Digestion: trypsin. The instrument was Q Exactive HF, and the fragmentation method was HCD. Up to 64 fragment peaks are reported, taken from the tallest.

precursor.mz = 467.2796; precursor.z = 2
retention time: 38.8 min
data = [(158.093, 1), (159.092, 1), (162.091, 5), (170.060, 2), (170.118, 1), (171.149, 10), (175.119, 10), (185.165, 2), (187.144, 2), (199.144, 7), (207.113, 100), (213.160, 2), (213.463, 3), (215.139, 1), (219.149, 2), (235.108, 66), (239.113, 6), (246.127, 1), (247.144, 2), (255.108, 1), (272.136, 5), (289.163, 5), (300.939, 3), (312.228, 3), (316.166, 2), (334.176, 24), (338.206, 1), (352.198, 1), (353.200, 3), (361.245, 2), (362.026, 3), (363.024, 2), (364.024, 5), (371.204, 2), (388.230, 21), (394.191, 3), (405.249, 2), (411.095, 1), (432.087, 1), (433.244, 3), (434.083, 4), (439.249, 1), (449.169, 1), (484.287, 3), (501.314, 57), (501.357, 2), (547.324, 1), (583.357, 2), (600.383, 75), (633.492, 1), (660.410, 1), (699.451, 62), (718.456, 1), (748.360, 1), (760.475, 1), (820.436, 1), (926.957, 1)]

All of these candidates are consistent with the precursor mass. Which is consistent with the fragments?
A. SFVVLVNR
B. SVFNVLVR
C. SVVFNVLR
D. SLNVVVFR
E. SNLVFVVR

Answer: A
Matched b and y ions stand at 9 for A, 3 for B, 3 for C, 1 for D and 1 for E.

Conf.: confident, 99%
Peak identities: a2 = 207.113, y5 = 600.383, b2 = 235.108, y6 = 699.451, y4 = 501.314, b3 = 334.176, y3 = 388.230, y1 = 175.119, VV-CO internal = 171.149, VV internal = 199.144, y2-NH3 = 272.136, y2 = 289.163, b4 = 433.244, y4-NH3 = 484.287, VVL internal = 312.228, VL internal = 213.160, FV-CO internal = 219.149, y3-NH3 = 371.204, FV internal = 247.144, VL-CO internal = 185.165, b3-H2O = 316.166, y5-NH3 = 583.357, a4 = 405.249, y1-NH3 = 158.093